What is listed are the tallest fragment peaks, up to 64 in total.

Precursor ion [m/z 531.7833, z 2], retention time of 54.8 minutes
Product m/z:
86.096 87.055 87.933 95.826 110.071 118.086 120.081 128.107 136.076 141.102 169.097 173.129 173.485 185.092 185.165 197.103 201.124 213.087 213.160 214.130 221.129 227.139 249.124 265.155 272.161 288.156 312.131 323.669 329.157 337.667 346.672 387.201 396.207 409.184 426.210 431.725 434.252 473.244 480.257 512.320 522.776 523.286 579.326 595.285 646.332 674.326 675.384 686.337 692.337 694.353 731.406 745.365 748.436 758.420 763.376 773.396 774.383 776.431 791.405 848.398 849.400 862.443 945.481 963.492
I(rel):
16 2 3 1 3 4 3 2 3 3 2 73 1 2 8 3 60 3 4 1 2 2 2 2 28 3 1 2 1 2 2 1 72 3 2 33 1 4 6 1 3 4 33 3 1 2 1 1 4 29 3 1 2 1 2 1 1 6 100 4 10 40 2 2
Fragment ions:
y1 +V: 118.086
y2 +F: 265.155
y5 +GRT: 579.326
y6 +D: 694.353
y7 +P: 791.405
y7^2: 396.207
y8 +A: 862.443
y8^2: 431.725
b2 +SL: 201.124
b3 +A: 272.161
b9: 945.481
b9^2: 473.244
y7-H2O: 773.396
y7-NH3: 774.383
y7-H2O^2: 387.201
a2: 173.129
prec-H2O^2: 522.776
int AP-CO: 141.102
int AP: 169.097
int PD-CO: 185.092
int PD: 213.087
int GR: 214.130
int TF-CO: 221.129
int TF: 249.124
int DGR: 329.157
int PDGR: 426.210
int PDGRTF: 674.326
L/I immonium: 86.096
F immonium: 120.081
Peptide candidates:
1. SLAPDGRTFV, 99%
Formula: C47H75N13O15; Calculated mass: 1061.5506 Da; Precursor mass error: +1.4 ppm; Matched intensity: 84%; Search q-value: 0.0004
Another precursor seems to contribute: RLLEYTPTA (2+), giving y3 288.156, b4 512.320, b5 675.384, b6 776.431

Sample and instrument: The origin of the sample is Homo sapiens. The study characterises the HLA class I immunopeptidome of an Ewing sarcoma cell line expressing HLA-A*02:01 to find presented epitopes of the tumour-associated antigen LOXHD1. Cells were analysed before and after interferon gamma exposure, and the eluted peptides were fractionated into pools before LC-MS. Sample conditions: run type: fraction series; strain: SK-N-MC expressing HLA-A*02:01; material: cells; health: Ewing sarcoma; treatment: interferon gamma; dose: 100 IU/mL; time: 24 h; extract: HLA class I peptides (bb7.2 immunoprecipitation); fraction: 7. Proteolytic digestion was not part of the sample preparation. The instrument was Orbitrap Fusion, and the fragmentation method was HCD.